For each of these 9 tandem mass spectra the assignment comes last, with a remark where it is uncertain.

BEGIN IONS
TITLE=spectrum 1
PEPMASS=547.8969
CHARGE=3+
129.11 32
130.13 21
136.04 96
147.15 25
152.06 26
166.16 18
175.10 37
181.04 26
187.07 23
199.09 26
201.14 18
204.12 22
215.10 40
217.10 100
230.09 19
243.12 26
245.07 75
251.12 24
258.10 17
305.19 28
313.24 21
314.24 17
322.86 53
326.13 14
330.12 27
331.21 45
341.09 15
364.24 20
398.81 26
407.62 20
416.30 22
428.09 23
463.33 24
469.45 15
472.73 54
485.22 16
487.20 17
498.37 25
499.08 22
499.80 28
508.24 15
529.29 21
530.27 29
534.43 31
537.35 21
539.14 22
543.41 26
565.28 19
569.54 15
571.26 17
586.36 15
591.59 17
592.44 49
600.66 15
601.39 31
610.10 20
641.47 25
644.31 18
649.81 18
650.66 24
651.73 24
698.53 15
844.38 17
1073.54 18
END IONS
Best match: DEVDAAEST(ph)PTDRR
Posterior probability: 85%
Other candidates: DEVDAAES(ph)TPTDRR, probability 10%
The fragments leave the site open.
Modified residues: phosphorylation on T9
Precursor neutral mass: 1640.669 Da
Stretches of unproven order: D1-E2, E7-T9, P10-D12
Ions assigned, assuming the first: 166.16 is y2^2, 175.10 is y1, 217.10 is a2, 245.07 is b2, 313.24 is y2-H2O, 322.86 is y5^2, 326.13 is b3-H2O, 331.21 is y2, 472.73 is y8-H3PO4^2, 499.80 is b9^2, 529.29 is y4-H2O, 530.27 is b5 or y4-NH3, 539.14 is b10-H2O^2, 543.41 is y10-H3PO4^2, 592.44 is y10^2, 601.39 is b6, 644.31 is y5, 649.81 is y11^2

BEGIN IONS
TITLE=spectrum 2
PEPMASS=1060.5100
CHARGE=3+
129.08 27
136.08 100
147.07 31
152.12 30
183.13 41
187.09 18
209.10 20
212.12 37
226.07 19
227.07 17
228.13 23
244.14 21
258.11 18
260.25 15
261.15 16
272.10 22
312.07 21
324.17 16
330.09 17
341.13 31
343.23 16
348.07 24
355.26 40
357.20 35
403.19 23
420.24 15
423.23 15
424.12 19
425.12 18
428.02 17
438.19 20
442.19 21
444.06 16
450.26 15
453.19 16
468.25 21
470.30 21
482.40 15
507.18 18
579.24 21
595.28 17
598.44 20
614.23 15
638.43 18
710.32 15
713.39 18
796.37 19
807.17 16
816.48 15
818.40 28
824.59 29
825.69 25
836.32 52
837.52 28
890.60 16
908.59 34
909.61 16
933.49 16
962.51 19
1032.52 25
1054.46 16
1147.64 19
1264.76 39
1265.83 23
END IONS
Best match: ITNHEDGSPVNEPNETT(ph)PLTEPEKLPLK
Posterior probability: 50%
Other candidates: ITNHEDGS(ph)PVNEPNETTPLTEPEKLPLK, probability 30%; ITNHEDGSPVNEPNET(ph)TPLTEPEKLPLK, probability 5%
The fragments leave the site open.
Precursor neutral mass: 3178.508 Da
Ions assigned, assuming the first: 129.08 is y1-H2O, 147.07 is y1, 187.09 is a2, 260.25 is y2, 312.07 is b3-NH3, 357.20 is y3, 438.19 is a4, 470.30 is y4, 595.28 is b5, 598.44 is y5, 710.32 is b6, 824.59 is y7, 836.32 is b8-H2O, 1032.52 is b10-H2O, 1264.76 is y11, 1265.83 is y11 isotope

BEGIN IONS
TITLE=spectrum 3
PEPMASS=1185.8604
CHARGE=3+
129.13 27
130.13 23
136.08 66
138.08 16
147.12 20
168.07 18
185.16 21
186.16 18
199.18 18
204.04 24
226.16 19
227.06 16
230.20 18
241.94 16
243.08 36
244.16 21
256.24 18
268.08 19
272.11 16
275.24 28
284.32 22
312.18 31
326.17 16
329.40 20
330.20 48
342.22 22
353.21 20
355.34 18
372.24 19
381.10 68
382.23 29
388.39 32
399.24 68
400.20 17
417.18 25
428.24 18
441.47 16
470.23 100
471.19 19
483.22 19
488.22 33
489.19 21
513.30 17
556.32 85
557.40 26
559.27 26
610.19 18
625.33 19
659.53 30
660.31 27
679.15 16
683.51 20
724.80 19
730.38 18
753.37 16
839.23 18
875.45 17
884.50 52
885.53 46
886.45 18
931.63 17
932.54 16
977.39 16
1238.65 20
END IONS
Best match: unidentified
Precursor neutral mass: 3554.559 Da

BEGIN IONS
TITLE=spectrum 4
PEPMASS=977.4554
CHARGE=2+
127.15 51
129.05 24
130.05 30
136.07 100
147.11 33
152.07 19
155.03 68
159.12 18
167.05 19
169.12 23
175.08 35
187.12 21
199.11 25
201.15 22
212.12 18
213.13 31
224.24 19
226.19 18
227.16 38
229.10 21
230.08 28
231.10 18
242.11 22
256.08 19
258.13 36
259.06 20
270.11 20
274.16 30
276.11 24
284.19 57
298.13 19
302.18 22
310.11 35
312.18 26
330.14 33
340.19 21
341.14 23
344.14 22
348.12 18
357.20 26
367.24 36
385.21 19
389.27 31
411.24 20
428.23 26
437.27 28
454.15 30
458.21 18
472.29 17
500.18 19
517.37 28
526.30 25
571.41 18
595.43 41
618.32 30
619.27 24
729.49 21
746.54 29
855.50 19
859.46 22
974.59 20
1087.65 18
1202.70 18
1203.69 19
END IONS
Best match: GPETSS(ph)LDLDIQTQLEK
Posterior probability: 65%
Other candidates: GPETS(ph)SLDLDIQTQLEK, probability 25%; GPET(ph)SSLDLDIQTQLEK, probability 5%
The fragments leave the site open.
Precursor neutral mass: 1952.896 Da
Ions assigned, assuming the first: 127.15 is a2, 129.05 is y1-H2O, 147.11 is y1, 155.03 is b2, 256.08 is a3, 258.13 is y2-H2O, 276.11 is y2, 284.19 is b3, 357.20 is a4, 367.24 is b4-H2O, 385.21 is b4, 389.27 is y3, 454.15 is b5-H2O, 472.29 is b5, 517.37 is y4, 618.32 is y5, 746.54 is y6, 859.46 is y7, 974.59 is y8, 1087.65 is y9, 1202.70 is y10

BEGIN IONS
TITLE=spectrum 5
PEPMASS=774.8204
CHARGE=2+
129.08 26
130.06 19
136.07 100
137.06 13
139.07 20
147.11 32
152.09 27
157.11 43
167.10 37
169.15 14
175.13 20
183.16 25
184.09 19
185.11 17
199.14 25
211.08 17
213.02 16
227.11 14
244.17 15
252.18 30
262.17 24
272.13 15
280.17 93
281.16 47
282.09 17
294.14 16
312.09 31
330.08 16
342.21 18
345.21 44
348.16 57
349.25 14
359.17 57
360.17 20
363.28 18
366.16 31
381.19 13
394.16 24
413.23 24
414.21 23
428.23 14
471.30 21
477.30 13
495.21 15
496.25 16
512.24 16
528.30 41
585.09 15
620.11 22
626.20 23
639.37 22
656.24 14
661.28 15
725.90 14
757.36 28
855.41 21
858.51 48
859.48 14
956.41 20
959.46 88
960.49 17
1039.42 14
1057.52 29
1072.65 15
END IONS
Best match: GGS(ph)PLTTTQGGS(ph)PTK
Posterior probability: 98%
Other candidates: none close
Modified residues: phosphorylation on S3 and phosphorylation on S12
Precursor neutral mass: 1547.626 Da
Stretches of unproven order: G1-L5, T8-Q9, P13-T14
Ions assigned: 129.08 is y1-H2O, 147.11 is y1, 345.21 is y3, 394.16 is b5-H3PO4, 428.23 is y8^2, 471.30 is y5-H3PO4, 495.21 is b6-H3PO4 or y4-NH3, 512.24 is y4, 528.30 is y6-H3PO4, 626.20 is y6, 656.24 is y7-H3PO4, 725.90 is p-H3PO4^2, 757.36 is y8-H3PO4, 855.41 is y8, 858.51 is y9-H3PO4, 859.48 is y9-H3PO4 isotope, 956.41 is y9, 959.46 is y10-H3PO4, 960.49 is y10-H3PO4 isotope, 1039.42 is y10-H2O, 1057.52 is y10, 1072.65 is y11-H3PO4

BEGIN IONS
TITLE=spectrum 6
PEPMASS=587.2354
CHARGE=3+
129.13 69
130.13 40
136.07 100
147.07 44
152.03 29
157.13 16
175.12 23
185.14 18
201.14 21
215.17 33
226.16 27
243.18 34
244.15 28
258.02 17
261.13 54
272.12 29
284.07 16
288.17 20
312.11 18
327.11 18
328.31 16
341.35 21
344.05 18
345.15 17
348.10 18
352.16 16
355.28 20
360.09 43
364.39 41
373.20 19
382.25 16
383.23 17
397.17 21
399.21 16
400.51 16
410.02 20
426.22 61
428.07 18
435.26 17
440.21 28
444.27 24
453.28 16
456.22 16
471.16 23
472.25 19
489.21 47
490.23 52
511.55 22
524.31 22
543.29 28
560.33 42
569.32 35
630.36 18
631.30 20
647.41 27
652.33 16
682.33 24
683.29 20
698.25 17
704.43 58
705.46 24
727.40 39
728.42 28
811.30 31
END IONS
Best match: LETS(ph)DGDEEGSAEVNK
Posterior probability: 75%
Other candidates: LET(ph)SDGDEEGSAEVNK, probability 25%
The fragments leave the site open.
Precursor neutral mass: 1758.684 Da
Ions assigned, assuming the first: 129.13 is y1-H2O, 147.07 is y1, 215.17 is a2, 243.18 is b2, 261.13 is y2, 344.05 is b3, 360.09 is y3, 489.21 is y4, 543.29 is y5-NH3, 560.33 is y5, 647.41 is y6, 704.43 is y7, 705.46 is y7 isotope

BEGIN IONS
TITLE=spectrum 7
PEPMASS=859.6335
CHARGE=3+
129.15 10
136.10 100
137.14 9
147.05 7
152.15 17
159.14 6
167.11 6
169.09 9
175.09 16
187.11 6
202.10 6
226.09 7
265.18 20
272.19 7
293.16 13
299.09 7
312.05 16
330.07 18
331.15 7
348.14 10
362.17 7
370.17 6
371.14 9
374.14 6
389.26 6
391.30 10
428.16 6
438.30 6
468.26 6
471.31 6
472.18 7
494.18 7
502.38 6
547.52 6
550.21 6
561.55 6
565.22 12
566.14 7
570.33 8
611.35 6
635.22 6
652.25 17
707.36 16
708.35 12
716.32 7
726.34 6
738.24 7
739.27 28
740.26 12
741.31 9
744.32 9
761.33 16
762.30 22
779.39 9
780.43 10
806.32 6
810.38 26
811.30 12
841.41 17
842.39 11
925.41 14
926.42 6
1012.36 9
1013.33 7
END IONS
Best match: YESYGMHS(ph)DDDANSDASSACSER
Posterior probability: 45%
Other candidates: YES(ph)YGMHSDDDANSDASSACSER, probability 30%; YESY(ph)GMHSDDDANSDASSACSER, probability 15%
The fragments leave the site open.
Precursor neutral mass: 2575.879 Da
Ions assigned, assuming the first: 136.10 is imm(Y), 175.09 is y1, 265.18 is a2, 293.16 is b2, 362.17 is b3-H2O, 370.17 is y7^2, 374.14 is y3-NH3, 391.30 is y3, 494.18 is y4, 565.22 is y5, 635.22 is y6-NH3, 652.25 is y6, 726.34 is b12^2, 739.27 is y7, 740.26 is y7 isotope, 762.30 is y21^3, 806.32 is y16-H3PO4^2, 810.38 is y8, 811.30 is y8 isotope, 925.41 is y9, 926.42 is y9 isotope, 1012.36 is y10, 1013.33 is y10 isotope

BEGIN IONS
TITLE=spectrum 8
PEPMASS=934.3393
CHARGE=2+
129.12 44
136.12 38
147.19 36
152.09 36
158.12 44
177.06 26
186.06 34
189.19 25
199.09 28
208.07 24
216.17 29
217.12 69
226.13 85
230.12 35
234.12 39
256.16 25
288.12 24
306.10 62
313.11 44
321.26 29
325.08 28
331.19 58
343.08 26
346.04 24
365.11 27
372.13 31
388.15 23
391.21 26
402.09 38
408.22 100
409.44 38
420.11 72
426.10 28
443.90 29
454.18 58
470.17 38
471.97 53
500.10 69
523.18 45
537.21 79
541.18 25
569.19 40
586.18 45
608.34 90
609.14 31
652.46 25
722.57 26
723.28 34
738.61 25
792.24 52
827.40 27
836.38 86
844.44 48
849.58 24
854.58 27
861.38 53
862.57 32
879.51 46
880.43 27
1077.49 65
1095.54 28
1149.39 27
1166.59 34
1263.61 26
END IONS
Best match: TDNASDASESS(ph)DAESSSK
Posterior probability: 55%
Other candidates: TDNASDASES(ph)SDAESSSK, probability 30%; TDNASDAS(ph)ESSDAESSSK, probability 10%
The fragments leave the site open.
Precursor neutral mass: 1866.664 Da
Ions assigned, assuming the first: 129.12 is y1-H2O, 147.19 is y1, 189.19 is a2, 199.09 is b2-H2O, 216.17 is y2-H2O, 217.12 is b2, 234.12 is y2, 313.11 is b3-H2O, 321.26 is y3, 331.19 is b3, 391.21 is y4-NH3, 402.09 is b4, 408.22 is y4, 537.21 is y5, 586.18 is b6-H2O, 608.34 is y6, 609.14 is y6 isotope, 723.28 is y7, 1095.54 is y11-H3PO4

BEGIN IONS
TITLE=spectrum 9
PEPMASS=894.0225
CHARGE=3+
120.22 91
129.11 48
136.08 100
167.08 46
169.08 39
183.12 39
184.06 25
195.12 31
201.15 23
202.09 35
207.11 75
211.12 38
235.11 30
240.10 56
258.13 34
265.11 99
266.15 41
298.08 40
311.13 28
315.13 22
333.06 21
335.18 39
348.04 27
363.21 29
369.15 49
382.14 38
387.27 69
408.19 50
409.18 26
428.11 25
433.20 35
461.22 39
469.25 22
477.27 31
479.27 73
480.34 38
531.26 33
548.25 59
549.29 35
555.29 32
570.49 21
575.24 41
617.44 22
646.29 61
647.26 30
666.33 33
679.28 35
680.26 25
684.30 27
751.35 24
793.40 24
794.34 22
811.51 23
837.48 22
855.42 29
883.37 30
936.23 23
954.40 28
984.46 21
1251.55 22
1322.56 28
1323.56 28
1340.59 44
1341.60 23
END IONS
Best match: no confident match
Precursor neutral mass: 2679.046 Da

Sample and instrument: organism=Mus musculus. Which instrument? Orbitrap Fusion Lumos. Low-resolution MS/MS; allow 0.5 m/z on fragment masses.